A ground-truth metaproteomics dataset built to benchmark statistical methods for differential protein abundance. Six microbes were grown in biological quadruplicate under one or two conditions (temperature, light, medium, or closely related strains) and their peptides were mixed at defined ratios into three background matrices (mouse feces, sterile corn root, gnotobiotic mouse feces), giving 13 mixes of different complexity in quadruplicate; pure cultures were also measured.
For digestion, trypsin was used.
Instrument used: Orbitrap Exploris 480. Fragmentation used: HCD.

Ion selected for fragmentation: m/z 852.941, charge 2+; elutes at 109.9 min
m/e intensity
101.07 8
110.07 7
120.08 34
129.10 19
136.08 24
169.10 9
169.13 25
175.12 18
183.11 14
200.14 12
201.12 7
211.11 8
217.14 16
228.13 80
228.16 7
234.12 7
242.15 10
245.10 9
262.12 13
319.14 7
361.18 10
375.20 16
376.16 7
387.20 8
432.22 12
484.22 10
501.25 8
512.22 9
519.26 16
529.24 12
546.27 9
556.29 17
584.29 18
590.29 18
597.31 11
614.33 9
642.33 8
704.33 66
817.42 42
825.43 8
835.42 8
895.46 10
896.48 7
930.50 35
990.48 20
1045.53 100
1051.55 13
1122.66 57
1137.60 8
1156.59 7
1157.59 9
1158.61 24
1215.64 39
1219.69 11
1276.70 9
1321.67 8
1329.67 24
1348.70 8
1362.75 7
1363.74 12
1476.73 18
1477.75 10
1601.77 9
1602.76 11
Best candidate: LNFNGIDLINASAGER selected as M+1
Estimated probability: 90%
Also possible: none
Formula: C73H118N22O25
Share of listed intensity explained: 55%
Cleavages seen: 13 of 15
Residues the ladder does not order: L1-N2, G14-E15
Annotated peaks: 120.08 (immonium F); 175.12 (y1); 200.14 (a2); 211.11 (b2-17); 228.13 (b2); 234.12 (int. NF-28); 262.12 (int. NF); 319.14 (int. FNG); 361.18 (y3); 375.20 (b3); 432.22 (y4); 501.25 (y5-18); 519.26 (y5); 529.24 (b5-17); 546.27 (b5); 590.29 (y6); 642.33 (b6-17); 704.33 (y7); 817.42 (y8); 930.50 (y9); 1045.53 (y10); 1158.61 (y11); 1215.64 (y12); 1329.67 (y13)